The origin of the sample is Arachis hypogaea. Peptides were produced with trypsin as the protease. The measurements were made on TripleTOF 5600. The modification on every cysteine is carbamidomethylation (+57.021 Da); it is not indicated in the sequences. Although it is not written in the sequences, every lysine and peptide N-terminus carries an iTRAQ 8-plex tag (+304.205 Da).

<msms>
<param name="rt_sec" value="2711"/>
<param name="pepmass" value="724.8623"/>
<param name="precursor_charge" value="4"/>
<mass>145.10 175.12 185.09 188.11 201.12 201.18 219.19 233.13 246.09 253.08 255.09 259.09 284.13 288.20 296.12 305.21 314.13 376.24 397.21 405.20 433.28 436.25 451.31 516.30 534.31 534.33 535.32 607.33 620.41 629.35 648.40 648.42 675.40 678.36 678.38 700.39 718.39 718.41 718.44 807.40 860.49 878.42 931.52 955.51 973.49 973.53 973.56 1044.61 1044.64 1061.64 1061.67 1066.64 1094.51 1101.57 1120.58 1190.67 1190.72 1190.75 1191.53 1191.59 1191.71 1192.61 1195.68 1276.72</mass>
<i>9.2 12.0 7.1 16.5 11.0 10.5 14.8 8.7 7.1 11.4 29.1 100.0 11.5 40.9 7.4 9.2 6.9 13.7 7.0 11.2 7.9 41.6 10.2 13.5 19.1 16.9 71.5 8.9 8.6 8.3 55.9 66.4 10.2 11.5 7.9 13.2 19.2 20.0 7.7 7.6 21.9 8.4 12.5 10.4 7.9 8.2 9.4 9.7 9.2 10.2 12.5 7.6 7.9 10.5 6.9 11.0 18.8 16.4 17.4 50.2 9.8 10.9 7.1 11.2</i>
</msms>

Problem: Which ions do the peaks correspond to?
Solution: y1+ +R = 175.12; y2+ +I = 288.20; y5+ +GFD = 607.33; y6+ +A = 678.36; y7+ +E = 807.40; y8+ +A = 878.42; y10+ +SE = 1094.51; y11+ +P = 1191.59; b1+ +A = 376.24; b3+ +GT = 534.31; b5+ +PS = 718.41; b8+ +PTG = 973.53; b9+ +F = 1120.58; b3-H2O+ = 516.30; b5-H2O+ = 700.39; b8-H2O+ = 955.51; internal PSE-H2O = 296.12; internal PSE = 314.13

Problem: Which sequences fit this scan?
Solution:
1. AGTPSPTGFVMNLQPSEAEAGFDIR	near certain, 99%

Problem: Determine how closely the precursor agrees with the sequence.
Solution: We calculate m/z 724.8668, so the error is -6.2 ppm.